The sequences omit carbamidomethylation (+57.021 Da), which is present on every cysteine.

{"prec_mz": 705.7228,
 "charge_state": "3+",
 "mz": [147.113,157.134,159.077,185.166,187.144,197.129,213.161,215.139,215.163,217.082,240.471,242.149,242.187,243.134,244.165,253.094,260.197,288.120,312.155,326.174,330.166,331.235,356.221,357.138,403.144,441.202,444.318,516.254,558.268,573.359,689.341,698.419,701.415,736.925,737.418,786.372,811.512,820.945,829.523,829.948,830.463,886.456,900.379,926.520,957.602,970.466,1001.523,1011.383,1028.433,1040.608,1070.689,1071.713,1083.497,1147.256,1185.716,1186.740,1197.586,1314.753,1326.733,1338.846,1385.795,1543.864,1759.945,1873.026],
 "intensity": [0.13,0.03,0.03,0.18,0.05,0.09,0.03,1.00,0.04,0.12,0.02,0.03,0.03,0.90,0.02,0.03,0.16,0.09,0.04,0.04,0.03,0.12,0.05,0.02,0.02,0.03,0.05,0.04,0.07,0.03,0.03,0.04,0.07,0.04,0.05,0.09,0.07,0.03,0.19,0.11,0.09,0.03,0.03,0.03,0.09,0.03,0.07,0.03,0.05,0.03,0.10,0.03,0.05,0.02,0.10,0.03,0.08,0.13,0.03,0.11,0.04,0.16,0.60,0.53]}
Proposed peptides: {"LEITDASAEDLKKQELALK": "firm"}
Mods: none
Molecular formula: C92H159N23O33
Monoisotopic mass: 2114.1471 Da
Precursor error: -0.2 ppm
Matched intensity: 76%
Bonds covered: 18 of 18
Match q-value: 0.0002
Observed mass: 2114.147 Da
Order not fixed by the main ion series: none
Matched peaks:
m/z 147.113: y1
m/z 159.077: int. AS
m/z 215.139: a2
m/z 217.082: int. TD
m/z 242.187: y2-H2O
m/z 243.134: b2
m/z 260.197: y2
m/z 288.120: int. TDA
m/z 312.155: int. ITD-H2O
m/z 330.166: int. ITD
m/z 331.235: y3
m/z 356.221: b3
m/z 403.144: int. SAED
m/z 444.318: y4
m/z 573.359: y5
m/z 701.415: y6
m/z 736.925: y13(2+)
m/z 811.512: y7-H2O
m/z 820.945: y15-H2O(2+)
m/z 829.523: y7
m/z 829.948: y15(2+)
m/z 957.602: y8
m/z 1001.523: y18(2+)
m/z 1070.689: y9
m/z 1185.716: y10
m/z 1314.753: y11
m/z 1385.795: y12
m/z 1543.864: y14
m/z 1759.945: y16
m/z 1873.026: y17

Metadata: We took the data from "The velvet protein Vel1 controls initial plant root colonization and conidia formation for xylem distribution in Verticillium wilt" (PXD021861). Sample source (organism): Verticillium dahliae JR2. Sample details: strain: JR2; material: mycelium; medium: potato dextrose medium; time: 72 h growth; extract: GFP-Trap affinity pull-down. Cleavage enzyme: trypsin. Recorded on Q Exactive HF. Charge deconvolution was applied to those fragments whose charge was readable.